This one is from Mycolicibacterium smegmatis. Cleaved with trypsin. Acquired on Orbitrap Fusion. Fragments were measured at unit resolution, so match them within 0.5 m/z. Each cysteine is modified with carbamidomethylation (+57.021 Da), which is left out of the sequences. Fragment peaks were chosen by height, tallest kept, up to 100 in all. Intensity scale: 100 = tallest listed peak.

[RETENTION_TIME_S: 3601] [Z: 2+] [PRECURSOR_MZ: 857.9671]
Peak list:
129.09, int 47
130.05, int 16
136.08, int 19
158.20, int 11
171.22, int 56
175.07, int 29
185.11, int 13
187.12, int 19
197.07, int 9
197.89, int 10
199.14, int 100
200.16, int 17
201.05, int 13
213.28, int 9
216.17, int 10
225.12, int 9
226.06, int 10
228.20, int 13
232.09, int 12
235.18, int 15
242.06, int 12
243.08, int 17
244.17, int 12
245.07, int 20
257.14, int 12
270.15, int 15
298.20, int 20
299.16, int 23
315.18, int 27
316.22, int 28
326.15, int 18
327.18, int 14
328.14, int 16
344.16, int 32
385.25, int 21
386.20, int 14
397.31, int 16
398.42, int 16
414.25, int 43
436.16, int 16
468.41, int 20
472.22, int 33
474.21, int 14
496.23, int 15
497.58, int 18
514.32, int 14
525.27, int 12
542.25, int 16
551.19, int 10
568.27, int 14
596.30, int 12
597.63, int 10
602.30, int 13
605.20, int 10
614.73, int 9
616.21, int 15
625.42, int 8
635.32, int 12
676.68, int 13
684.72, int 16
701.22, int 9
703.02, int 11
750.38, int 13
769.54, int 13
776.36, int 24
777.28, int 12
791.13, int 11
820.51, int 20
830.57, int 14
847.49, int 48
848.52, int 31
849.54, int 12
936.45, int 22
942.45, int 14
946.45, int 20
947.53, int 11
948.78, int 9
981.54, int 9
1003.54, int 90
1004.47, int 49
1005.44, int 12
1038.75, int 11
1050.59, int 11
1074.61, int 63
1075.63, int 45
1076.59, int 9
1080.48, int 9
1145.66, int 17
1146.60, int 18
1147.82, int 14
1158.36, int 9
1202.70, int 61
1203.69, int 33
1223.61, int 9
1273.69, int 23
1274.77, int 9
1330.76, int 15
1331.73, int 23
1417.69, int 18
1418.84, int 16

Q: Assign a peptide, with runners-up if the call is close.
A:
1. VVVSGAGAAGVACTNILR (confidence 99%)

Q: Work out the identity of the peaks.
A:
mz,ion
199.14,b(2)+
1003.54,y(9)+
1074.61,y(10)+
1202.70,y(12)+
171.22,a(2)+
1004.47,y(9)+ isotope
847.49,y(7)+
1075.63,y(10)+ isotope
414.25,a(5)+
1203.69,y(12)+ isotope
848.52,y(7)+ isotope
175.07,y(1)+
776.36,y(6)+
1273.69,y(13)+
385.25,b(4)+
298.20,b(3)+
946.45,y(8)+
1417.69,y(15)+
1145.66,y(11)+
542.25,a(7)+
1418.84,y(15)+ isotope
270.15,a(3)+ or y(2)-H2O+
1330.76,y(14)+
769.54,b(10)+
777.28,y(6)+ isotope
947.53,y(8)+ isotope
1274.77,y(13)+ isotope